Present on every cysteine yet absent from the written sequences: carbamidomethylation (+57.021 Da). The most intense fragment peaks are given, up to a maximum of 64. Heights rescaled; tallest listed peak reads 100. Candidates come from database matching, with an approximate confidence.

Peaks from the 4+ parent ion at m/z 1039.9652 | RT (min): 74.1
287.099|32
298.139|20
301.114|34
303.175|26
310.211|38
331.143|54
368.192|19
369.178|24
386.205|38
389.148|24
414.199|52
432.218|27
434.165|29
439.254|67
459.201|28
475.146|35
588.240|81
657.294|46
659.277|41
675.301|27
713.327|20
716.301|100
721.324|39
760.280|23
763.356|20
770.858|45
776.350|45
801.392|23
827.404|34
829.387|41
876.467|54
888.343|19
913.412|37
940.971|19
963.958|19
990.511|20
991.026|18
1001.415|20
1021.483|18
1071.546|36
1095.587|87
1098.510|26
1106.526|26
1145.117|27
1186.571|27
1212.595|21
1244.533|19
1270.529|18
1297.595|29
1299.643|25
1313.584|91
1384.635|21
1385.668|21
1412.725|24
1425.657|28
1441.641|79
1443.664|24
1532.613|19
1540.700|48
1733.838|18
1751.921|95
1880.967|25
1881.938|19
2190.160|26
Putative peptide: AGGDLPM[+15.9949]DDIGDATNEEVEGLDCLIVGAPTW[+15.9949]HTGADEQR
How sure: 0.30
Competing matches: AGGDLPM[+15.9949]DDIGDATNEEVEGLDCLIVGAP[+15.9949]TWHTGADEQR, 0.05
Localization is not certain.
Observed mass: 4155.832 Da
Matched peaks for the leading candidate: 301.114 is b4, 303.175 is y2, 386.205 is a5, 389.148 is LDC internal, 414.199 is b5, 432.218 is y3, 475.146 is PM[+15.9949]DD internal, 657.294 is y11++, 675.301 is y6, 721.324 is y13++, 770.858 is y14++, 776.350 is y7, 827.404 is y15++, 888.343 is b9, 913.412 is y8, 963.958 is y17++, 1001.415 is b10, 1021.483 is y18++, 1106.526 is y20++, 1313.584 is y11, 1384.635 is y12, 1441.641 is y13, 1540.700 is y14

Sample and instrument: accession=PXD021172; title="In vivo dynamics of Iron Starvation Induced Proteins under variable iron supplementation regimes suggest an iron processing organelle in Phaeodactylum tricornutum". The sample is from Phaeodactylum tricornutum. Sample details: material: cells. The protease used was trypsin. Instrument = Q Exactive Plus.